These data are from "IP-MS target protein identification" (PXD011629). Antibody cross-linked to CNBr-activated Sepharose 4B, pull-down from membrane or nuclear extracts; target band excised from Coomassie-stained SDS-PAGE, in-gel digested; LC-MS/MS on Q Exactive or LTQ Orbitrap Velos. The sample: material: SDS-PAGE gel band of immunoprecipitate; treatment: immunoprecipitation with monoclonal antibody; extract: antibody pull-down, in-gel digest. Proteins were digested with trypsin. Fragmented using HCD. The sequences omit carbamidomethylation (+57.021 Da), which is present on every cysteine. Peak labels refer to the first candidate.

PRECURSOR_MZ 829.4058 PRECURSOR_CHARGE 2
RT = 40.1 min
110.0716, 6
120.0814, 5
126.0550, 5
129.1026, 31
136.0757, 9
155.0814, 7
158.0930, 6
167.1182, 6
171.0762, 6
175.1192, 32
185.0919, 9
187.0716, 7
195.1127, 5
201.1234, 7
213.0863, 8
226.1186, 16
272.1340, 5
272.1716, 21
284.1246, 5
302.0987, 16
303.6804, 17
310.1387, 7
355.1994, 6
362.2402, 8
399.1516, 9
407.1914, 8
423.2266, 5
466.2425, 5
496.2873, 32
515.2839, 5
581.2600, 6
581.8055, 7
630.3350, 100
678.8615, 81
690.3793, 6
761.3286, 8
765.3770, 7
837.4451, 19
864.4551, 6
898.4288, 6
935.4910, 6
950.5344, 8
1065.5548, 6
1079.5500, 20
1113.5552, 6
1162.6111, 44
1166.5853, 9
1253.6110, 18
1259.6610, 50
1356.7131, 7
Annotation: imm(F) at 120.0814, y1-H2O at 129.1026, internal PP-CO at 167.1182, internal DP-CO at 185.0919, b2 at 187.0716, internal PP at 195.1127, internal DP at 213.0863, b3 at 302.0987, internal DPP at 310.1387, y3 at 362.2402, b4 at 399.1516, internal DPPP at 407.1914, internal PPDI at 423.2266, y11^2+ at 581.8055, y12^2+ at 630.3350, y13^2+ at 678.8615, y7 at 690.3793, y8 at 837.4451, y9 at 950.5344, y10 at 1065.5548, y11 at 1162.6111, y12 at 1259.6610, y13 at 1356.7131
Candidate: GEDPPPDIFAAADSKK
Conf.: very strong, 99%
Next best: none in contention
PTMs: none
Precursor mass error: -1.5 ppm
Precursor neutral mass: 1656.797 Da
Residues the ladder does not order: G1-E2, A10-D13, S14-K16